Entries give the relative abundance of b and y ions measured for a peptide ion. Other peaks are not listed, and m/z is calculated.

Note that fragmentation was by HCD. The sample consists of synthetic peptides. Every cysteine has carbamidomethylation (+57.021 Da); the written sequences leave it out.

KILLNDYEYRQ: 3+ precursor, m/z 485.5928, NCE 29
1. 147.076   70 "y1"
2. 233.624   30 "y3 2+"
3. 242.186   90 "b2"
4. 291.702   10 "b5 2+"
5. 303.178   110 "y2"
6. 349.216   40 "b6 2+"
7. 355.270   230 "b3"
8. 379.677   60 "y5 2+"
9. 466.241   999 "y3"
10. 468.354   180 "b4"
11. 582.397   40 "b5"
12. 595.283   979 "y4"
13. 654.851   10 "b10 2+"
14. 697.424   579 "b6"
15. 758.347   130 "y5"
16. 860.488   50 "b7"
17. 873.374   50 "y6"
18. 989.530   10 "b8"

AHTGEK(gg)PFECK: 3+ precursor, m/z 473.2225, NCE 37
1. 147.113   160 "y1"
2. 209.103   999 "b2"
3. 307.143   759 "y2"
4. 310.151   240 "b3"
5. 340.657   210 "y5 2+"
6. 367.172   60 "b4"
7. 369.680   20 "b6 2+"
8. 436.186   230 "y3"
9. 496.215   270 "b5"
10. 583.254   420 "y4"
11. 680.307   839 "y5"
12. 738.353   30 "b6"

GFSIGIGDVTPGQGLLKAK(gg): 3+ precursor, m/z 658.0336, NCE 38
1. 205.097   450 "b2"
2. 261.156   280 "y1"
3. 292.129   480 "b3"
4. 332.193   440 "y2"
5. 405.213   30 "b4"
6. 460.288   689 "y3"
7. 462.235   40 "b5"
8. 513.309   390 "y9 2+"
9. 563.833   70 "y10 2+"
10. 573.372   460 "y4"
11. 686.456   190 "y5"
12. 743.477   509 "y6"
13. 871.536   60 "y7"
14. 928.557   370 "y8"
15. 1025.610   999 "y9"
16. 1126.658   160 "y10"
17. 1225.726   40 "y11"
18. 1397.775   60 "y13"

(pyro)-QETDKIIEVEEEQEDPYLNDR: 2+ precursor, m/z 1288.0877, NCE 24
1. 175.119   120 "y1"
2. 290.146   30 "y2"
3. 404.189   80 "y3"
4. 517.273   40 "y4"
5. 585.251   40 "b5"
6. 680.336   40 "y5"
7. 698.336   230 "b6"
8. 777.389   999 "y6"
9. 811.420   190 "b7"
10. 892.416   130 "y7"
11. 940.462   110 "b8"
12. 1021.458   70 "y8"
13. 1039.531   130 "b9"
14. 1060.013   190 "y17 2+"
15. 1117.527   20 "y18 2+"
16. 1149.517   90 "y9"
17. 1168.050   40 "y19 2+"
18. 1168.573   90 "b10"
19. 1278.560   110 "y10"
20. 1297.616   50 "b11"
21. 1407.602   90 "y11"
22. 1426.658   60 "b12"
23. 1536.645   140 "y12"
24. 1554.717   20 "b13"
25. 1635.713   80 "y13"
26. 1683.760   40 "b14"
27. 1764.756   110 "y14"
28. 1798.786   320 "b15"
29. 1877.840   80 "y15"
30. 1990.924   30 "y16"

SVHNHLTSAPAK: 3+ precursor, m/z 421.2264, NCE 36
1. 147.113   529 "y1"
2. 187.108   210 "b2"
3. 218.150   280 "y2"
4. 288.138   90 "b5 2+"
5. 315.203   999 "y3"
6. 324.167   170 "b3"
7. 344.680   80 "b6 2+"
8. 386.240   140 "y4"
9. 395.204   70 "b7 2+"
10. 438.210   190 "b4"
11. 438.720   50 "b8 2+"
12. 473.272   130 "y5"
13. 574.320   260 "y6"
14. 575.268   280 "b5"
15. 687.404   70 "y7"
16. 688.353   60 "b6"
17. 824.462   30 "y8"
18. 876.432   30 "b8"
19. 947.469   30 "b9"

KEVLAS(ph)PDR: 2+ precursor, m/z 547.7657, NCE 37
1. 175.119   701 "y1"
2. 258.145   254 "b2"
3. 290.146   30 "y2"
4. 357.213   283 "b3"
5. 387.199   999 "y3"
6. 470.297   104 "b4"
7. 541.334   45 "b5"
8. 554.197   60 "y4"
9. 625.234   89 "y5"
10. 738.318   164 "y6"
11. 837.387   194 "y7"
12. 966.429   45 "y8"

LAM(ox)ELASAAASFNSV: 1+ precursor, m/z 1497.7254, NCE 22
1. 461.206   40 "b4"
2. 553.262   30 "y5"
3. 574.291   90 "b5"
4. 624.299   40 "y6"
5. 645.328   150 "b6"
6. 695.336   90 "y7"
7. 732.360   140 "b7"
8. 766.373   130 "y8"
9. 803.397   509 "b8"
10. 853.405   360 "y9"
11. 874.434   809 "b9"
12. 924.442   190 "y10"
13. 945.471   999 "b10"
14. 1032.503   340 "b11"
15. 1037.526   50 "y11"
16. 1166.569   30 "y12"
17. 1179.571   140 "b12"
18. 1293.614   290 "b13"
19. 1313.604   40 "y13"
20. 1380.646   310 "b14"

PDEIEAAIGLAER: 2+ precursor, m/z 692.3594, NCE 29
1. 175.119   80 "y1"
2. 213.087   400 "b2"
3. 304.162   40 "y2"
4. 342.130   999 "b3"
5. 375.199   110 "y3"
6. 455.214   380 "b4"
7. 488.283   70 "y4"
8. 545.304   509 "y5"
9. 584.256   200 "b5"
10. 655.293   120 "b6"
11. 658.388   290 "y6"
12. 726.330   150 "b7"
13. 729.425   350 "y7"
14. 800.462   440 "y8"
15. 839.415   40 "b8"
16. 896.436   20 "b9"
17. 929.505   569 "y9"
18. 1042.589   170 "y10"
19. 1171.632   130 "y11"
20. 1286.659   130 "y12"

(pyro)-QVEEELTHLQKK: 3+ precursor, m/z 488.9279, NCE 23
1. 147.113   40 "y1"
2. 211.108   390 "b2"
3. 275.208   20 "y2"
4. 327.208   40 "y5 2+"
5. 340.150   170 "b3"
6. 377.732   210 "y6 2+"
7. 403.266   10 "y3"
8. 434.274   410 "y7 2+"
9. 469.193   50 "b4"
10. 498.795   639 "y8 2+"
11. 516.350   20 "y4"
12. 563.317   999 "y9 2+"
13. 598.235   20 "b5"
14. 627.838   829 "y10 2+"
15. 653.409   20 "y5"
16. 754.457   20 "y6"

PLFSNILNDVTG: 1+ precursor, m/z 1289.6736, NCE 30
1. 211.144   340 "b2"
2. 358.213   290 "b3"
3. 445.245   160 "b4"
4. 559.287   679 "b5"
5. 672.372   999 "b6"
6. 785.456   240 "b7"
7. 1014.525   470 "b9"
8. 1113.594   100 "b10"

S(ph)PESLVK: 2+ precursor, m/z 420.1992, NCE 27
1. 147.113   280 "y1"
2. 246.181   100 "y2"
3. 265.058   10 "b2"
4. 336.700   999 "y6 2+"
5. 359.265   40 "y3"
6. 446.297   340 "y4"
7. 575.340   340 "y5"
8. 672.393   669 "y6"

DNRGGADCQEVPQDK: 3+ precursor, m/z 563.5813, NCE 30
1. 147.113   40 "y1"
2. 244.129   80 "y4 2+"
3. 262.140   120 "y2"
4. 343.646   100 "b7 2+"
5. 386.178   50 "b3"
6. 390.198   40 "y3"
7. 423.662   90 "b8 2+"
8. 443.200   30 "b4"
9. 487.251   999 "y4"
10. 487.691   90 "b9 2+"
11. 500.221   50 "b5"
12. 502.229   10 "y8 2+"
13. 552.212   150 "b10 2+"
14. 571.258   190 "b6"
15. 586.320   280 "y5"
16. 686.285   390 "b7"
17. 715.362   230 "y6"
18. 843.421   80 "y7"
19. 846.316   150 "b8"
20. 974.374   80 "b9"
21. 1103.417   130 "b10"
22. 1202.485   30 "b11"